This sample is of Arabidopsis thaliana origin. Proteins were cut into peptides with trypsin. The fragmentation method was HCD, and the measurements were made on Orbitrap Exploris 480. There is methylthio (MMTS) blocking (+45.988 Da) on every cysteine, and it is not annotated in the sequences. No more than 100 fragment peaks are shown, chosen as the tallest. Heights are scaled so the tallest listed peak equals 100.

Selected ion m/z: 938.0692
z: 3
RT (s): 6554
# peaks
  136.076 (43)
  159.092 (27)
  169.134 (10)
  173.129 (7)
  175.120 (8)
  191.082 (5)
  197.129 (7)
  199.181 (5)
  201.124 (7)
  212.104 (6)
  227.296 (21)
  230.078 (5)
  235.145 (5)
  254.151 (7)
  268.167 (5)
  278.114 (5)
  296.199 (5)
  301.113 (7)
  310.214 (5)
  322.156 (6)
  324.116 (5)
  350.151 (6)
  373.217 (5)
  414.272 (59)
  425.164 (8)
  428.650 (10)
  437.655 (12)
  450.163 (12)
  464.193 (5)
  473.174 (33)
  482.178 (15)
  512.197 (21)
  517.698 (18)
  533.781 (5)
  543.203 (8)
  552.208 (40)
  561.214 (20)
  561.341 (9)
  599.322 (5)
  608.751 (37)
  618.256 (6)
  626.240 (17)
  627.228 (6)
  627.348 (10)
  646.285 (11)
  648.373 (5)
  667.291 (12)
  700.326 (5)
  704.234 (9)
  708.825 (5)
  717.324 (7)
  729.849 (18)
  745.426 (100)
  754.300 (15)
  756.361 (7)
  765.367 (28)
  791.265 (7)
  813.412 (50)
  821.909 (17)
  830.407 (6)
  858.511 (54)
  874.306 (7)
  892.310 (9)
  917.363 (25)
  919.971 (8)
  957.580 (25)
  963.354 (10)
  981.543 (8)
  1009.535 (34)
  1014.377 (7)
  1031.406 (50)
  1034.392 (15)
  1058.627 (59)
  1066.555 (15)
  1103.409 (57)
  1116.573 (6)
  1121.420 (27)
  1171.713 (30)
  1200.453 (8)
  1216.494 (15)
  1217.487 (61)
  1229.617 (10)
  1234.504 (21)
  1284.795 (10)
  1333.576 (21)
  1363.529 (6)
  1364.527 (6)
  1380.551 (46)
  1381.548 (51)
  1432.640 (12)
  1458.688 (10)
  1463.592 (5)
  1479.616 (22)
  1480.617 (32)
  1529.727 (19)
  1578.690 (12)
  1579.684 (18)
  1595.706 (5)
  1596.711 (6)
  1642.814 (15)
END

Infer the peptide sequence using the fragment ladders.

The precursor's neutral mass is 2811.186 Da, given m/z 938.0692 and charge 3+.

In the y series, reading runs from the C-terminus and begins at water plus a proton (19.018):
y1 175.120: +156.102 = R
y2 324.116: +148.996 = C(+45.99)
y3 425.164: +101.048 = T
y4 512.197: +87.033 = S
y5 626.240: +114.043 = N
y6 754.300: +128.060 = Q
y7 917.363: +163.063 = Y
y8 1031.406: +114.043 = N
y9 1217.487: +186.081 = W
y10 1380.551: +163.064 = Y
y11 1479.616: +99.065 = V
y12 1578.690: +99.074 = V
Beyond the last y ion, up to the whole peptide (MH+): 1233.50 = an unresolved gap

b ladder (N-terminus first), start = proton (1.007):
b(n) 704.234: +703.227 = an unresolved gap
b(n) 791.265: +87.031 = S
b(n) 892.310: +101.045 = T
b(n) 963.354: +71.044 = A
b(n) 1034.392: +71.038 = A
b(n) 1121.420: +87.028 = S
b(n) 1234.504: +113.084 = L/I
b(n) 1333.576: +99.072 = V
b(n) 1432.640: +99.064 = V
b(n) 1595.706: +163.066 = Y

Result: <703.227>STAASLVVYWNYQNSTCR, incomplete where a mass is shown. Leu and Ile weigh the same, so both are written L.

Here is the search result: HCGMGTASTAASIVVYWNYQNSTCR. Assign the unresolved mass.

HC[Methylthio]GMGTA weighs 703.224, for the gap of 703.227.
Calculated mass 2811.170 Da; observed 2811.186 Da.

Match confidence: strong, 90%
What each peak is:
mz,ion
1217.487,y9+
1103.409,b12-H2O+
1381.548,y10+ isotope
1031.406,y8+
1380.551,y10+
136.076,Imm-Y
552.208,b12-H2O++
608.751,b13-H2O++
473.174,b10-H2O++
1480.617,y11+ isotope
1121.420,b12+
159.092,Imm-W
917.363,y7+
1479.616,y11+
1333.576,b14+
512.197,y4+
1234.504,b13+
561.214,b12++
517.698,b11++
1579.684,y12+ isotope
626.240,y5+
482.178,b10++
1034.392,b11+
754.300,y6+
1216.494,b13-H2O+
437.655,b9-H2O++
1578.690,y12+
1432.640,b15+
667.291,b14++
963.354,b10+
892.310,b9+
704.234,b7+
175.120,y1+
425.164,y3+
1200.453,y9-NH3+
201.124,internal SI
173.129,internal SI-CO
874.306,b9-H2O+
791.265,b8+
1014.377,y8-NH3+
1364.527,y10-NH3+ isotope
350.151,internal YW
1596.711,b16+ isotope
322.156,internal YW-CO
1363.529,y10-NH3+
324.116,y2+
278.114,internal NY
1595.706,b16+
464.193,internal YWN